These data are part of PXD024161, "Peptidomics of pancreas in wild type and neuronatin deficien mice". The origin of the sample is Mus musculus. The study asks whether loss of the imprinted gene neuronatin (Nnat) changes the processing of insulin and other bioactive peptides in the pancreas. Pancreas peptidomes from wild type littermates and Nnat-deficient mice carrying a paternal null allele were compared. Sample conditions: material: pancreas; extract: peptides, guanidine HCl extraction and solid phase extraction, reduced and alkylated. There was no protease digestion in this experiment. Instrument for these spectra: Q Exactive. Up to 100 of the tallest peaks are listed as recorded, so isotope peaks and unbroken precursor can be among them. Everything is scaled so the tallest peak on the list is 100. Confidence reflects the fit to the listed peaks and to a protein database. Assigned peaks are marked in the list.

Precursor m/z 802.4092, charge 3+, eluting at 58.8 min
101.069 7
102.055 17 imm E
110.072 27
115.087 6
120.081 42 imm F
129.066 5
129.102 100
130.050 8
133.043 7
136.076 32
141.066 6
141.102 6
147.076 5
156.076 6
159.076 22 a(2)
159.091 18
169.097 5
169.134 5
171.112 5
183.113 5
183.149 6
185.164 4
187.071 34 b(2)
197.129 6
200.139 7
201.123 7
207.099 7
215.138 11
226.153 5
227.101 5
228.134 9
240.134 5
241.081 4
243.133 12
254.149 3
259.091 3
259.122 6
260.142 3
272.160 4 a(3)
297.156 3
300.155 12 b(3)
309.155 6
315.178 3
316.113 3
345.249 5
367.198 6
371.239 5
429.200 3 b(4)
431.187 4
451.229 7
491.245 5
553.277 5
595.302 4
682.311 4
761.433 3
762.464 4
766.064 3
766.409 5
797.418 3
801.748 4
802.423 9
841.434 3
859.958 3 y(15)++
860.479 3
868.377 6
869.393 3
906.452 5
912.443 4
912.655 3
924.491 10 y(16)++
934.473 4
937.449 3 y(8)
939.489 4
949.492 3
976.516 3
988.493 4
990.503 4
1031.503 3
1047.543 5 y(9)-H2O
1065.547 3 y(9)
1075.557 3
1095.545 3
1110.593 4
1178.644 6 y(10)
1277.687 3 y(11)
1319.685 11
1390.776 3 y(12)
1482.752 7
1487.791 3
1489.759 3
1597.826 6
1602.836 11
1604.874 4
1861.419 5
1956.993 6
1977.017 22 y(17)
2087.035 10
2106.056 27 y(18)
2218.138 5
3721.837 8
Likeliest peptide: DALEEEDNVLVLKKSNFEEAL
Confidence in the match: confident, 98%
Mods: none; Mass error: +2.0 ppm; Intensity explained: 27%; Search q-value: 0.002; Protein: Protein disulfide-isomerase (P4hb, P09103); Location: 20-40; Species: Mus musculus; Precursor neutral mass: 2404.206 Da; Stretches of unproven order: D1-A2, D7-V9, K14-L21